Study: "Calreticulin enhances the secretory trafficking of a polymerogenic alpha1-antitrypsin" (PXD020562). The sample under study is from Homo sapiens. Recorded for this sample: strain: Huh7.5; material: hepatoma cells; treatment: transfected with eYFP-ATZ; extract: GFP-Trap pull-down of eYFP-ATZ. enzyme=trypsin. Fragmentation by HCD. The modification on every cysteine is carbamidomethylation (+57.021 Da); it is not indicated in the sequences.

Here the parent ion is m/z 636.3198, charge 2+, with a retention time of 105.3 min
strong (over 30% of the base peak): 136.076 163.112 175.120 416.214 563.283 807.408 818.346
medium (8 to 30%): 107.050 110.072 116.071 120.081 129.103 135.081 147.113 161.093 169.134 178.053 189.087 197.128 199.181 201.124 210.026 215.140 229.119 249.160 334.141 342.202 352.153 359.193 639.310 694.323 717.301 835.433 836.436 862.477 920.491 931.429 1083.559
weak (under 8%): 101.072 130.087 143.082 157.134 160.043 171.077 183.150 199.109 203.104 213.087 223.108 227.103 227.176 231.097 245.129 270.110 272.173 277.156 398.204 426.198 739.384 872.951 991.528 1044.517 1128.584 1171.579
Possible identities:
* TSYIIMFGPDK (99%)
PTMs: none | Molecular formula: C59H90N12O17S | Calculated monoisotopic mass: 1270.6268 Da | Error: -1.3 ppm | Intensity explained: 49% | Neutral mass: 1270.625 Da
Peak annotations: 120.08 imm(F), 129.10 y1-H2O+, 130.09 y1-NH3+, 136.08 imm(Y), 147.11 y1+, 161.09 a2+, 171.08 b2-H2O+, 189.09 b2+, 199.18 internal II-CO, 213.09 internal PD, 227.18 internal II, 249.16 internal YI-CO, 270.11 internal GPD, 277.16 internal YI, 334.14 b3-H2O+, 352.15 b3+, 359.19 y3+, 398.20 y4-H2O+, 416.21 y4+, 563.28 y5+, 694.32 y6+, 807.41 y7+, 920.49 y8+, 1083.56 y9+